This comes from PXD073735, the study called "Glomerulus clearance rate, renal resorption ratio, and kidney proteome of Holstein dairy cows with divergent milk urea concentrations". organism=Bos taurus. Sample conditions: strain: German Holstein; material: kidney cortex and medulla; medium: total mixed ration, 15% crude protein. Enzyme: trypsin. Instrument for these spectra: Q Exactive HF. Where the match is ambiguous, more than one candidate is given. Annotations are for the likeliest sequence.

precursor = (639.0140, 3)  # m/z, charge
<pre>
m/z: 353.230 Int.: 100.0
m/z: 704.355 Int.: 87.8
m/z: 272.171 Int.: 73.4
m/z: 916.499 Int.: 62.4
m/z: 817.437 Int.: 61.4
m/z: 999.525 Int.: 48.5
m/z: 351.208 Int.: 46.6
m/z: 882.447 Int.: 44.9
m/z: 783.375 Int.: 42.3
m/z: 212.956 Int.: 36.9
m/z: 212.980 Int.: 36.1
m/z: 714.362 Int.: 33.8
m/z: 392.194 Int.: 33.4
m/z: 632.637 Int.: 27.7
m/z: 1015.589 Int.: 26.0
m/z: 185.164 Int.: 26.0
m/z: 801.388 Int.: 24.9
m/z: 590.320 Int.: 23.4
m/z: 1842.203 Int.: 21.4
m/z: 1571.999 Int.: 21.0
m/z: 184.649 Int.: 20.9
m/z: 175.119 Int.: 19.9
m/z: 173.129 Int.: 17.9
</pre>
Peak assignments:
y5+ 590.320
y6+ +N 704.355
y7+ +I 817.437
y8+ +V 916.499
y9+ +V 1015.589
b3+ +RPV 353.230
b6+ +PLC[Trioxidation] 714.362
b7+ +S 801.388
b9+ +VV 999.525
b7-H2O+ 783.375
b7-H2O++ 392.194
b8-H2O+ 882.447
Best candidate: RPVPLC[Trioxidation]SVVVINSQLDK (0.85)
Chemical formula: C82H143N23O27S
Calculated mass: 1914.0244 Da
Precursor mass error: -2.2 ppm
Protein's organism: Bos taurus
Observed mass: 1914.020 Da
Residues the ladder does not order: R1-V3, P4-C6, S13-K17